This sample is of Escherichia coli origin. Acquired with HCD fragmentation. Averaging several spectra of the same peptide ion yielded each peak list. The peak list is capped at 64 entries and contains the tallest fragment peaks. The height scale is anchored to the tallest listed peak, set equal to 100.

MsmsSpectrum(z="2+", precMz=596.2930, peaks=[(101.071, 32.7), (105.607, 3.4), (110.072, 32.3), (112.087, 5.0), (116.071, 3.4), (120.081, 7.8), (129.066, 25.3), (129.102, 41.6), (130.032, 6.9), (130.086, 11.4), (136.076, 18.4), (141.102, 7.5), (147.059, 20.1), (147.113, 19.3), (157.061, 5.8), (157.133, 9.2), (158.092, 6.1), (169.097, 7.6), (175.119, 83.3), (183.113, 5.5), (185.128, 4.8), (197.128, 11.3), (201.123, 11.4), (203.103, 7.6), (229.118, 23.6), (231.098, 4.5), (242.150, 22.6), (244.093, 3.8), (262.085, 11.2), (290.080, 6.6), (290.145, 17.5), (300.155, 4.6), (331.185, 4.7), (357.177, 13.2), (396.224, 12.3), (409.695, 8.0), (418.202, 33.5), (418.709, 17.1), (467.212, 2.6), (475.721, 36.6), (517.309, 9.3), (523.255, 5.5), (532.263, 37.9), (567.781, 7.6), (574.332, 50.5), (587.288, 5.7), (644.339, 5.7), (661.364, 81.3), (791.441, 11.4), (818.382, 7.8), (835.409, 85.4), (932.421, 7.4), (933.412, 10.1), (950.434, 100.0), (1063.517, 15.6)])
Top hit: GALDC[+71.0371]SGVKDR 99%
Modifications: propionamide on C5; Theoretical neutral mass: 1190.5714 Da; Cleavages seen: 9 of 10; Order not shown by the fragments: V8-K9
Peak annotations: 175.119 = y1+, 290.145 = y2+, 517.309 = y4+, 574.332 = y5+, 661.364 = y6+, 331.185 = y6++, 835.409 = y7+, 950.434 = y8+, 475.721 = y8++, 1063.517 = y9+, 532.263 = y9++, 567.781 = y10++, 129.066 = b2+, 242.150 = b3+, 357.177 = b4+, 158.092 = y1-NH3+, 644.339 = y6-NH3+, 818.382 = y7-NH3+, 409.695 = y7-NH3++, 932.421 = y8-H2O+, 933.412 = y8-NH3+, 467.212 = y8-NH3++, 523.255 = y9-H2O++, 101.071 = a2+, 587.288 = parent-H2O++, 157.133 = internal AL-CO, 185.128 = internal AL, 201.123 = internal LD-CO, 229.118 = internal LD, 262.085 = internal C[+71.0371]S, 290.080 = internal DC[+71.0371], 300.155 = internal ALD, 112.087 = imm R-NH3